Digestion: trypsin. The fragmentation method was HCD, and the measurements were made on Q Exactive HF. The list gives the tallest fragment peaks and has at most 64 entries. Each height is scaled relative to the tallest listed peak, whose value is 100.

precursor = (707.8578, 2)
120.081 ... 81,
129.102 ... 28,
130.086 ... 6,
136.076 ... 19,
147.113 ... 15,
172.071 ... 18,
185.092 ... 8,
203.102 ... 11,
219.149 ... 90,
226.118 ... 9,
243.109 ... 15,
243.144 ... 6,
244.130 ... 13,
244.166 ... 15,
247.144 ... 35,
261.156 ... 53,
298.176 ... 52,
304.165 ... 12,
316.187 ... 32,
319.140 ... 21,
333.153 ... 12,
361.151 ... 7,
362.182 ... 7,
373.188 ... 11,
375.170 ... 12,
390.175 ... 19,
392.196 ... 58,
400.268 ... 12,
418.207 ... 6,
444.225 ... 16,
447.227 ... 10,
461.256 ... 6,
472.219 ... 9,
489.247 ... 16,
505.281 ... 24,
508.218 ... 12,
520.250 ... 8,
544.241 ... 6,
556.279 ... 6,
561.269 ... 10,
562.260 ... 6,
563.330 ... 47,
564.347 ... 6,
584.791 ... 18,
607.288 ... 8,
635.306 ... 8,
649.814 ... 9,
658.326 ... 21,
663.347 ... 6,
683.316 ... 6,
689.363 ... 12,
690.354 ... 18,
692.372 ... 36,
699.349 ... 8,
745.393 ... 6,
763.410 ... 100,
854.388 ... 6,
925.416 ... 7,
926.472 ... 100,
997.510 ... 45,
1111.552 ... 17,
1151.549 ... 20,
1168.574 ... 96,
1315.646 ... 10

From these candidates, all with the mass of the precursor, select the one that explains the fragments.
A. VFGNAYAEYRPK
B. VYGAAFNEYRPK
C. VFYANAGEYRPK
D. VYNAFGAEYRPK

Option A, VFGNAYAEYRPK.

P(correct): 99%
Matched peaks:
120.081 → Imm-F
129.102 → y1-H2O
130.086 → y1-NH3
136.076 → Imm-Y
147.113 → y1
172.071 → internal GN
219.149 → a2
243.109 → internal GNA
244.166 → y2
247.144 → b2
304.165 → b3
319.140 → internal FGN
390.175 → internal FGNA
400.268 → y3
418.207 → b4
472.219 → b5-NH3
489.247 → b5
520.250 → internal AEYR
556.279 → y9++
563.330 → y4
584.791 → y10++
649.814 → y11-NH3++
658.326 → y11++
692.372 → y5
699.349 → p-NH3++
745.393 → y6-H2O
763.410 → y6
926.472 → y7
997.510 → y8
1111.552 → y9
1151.549 → y10-NH3
1168.574 → y10
1315.646 → y11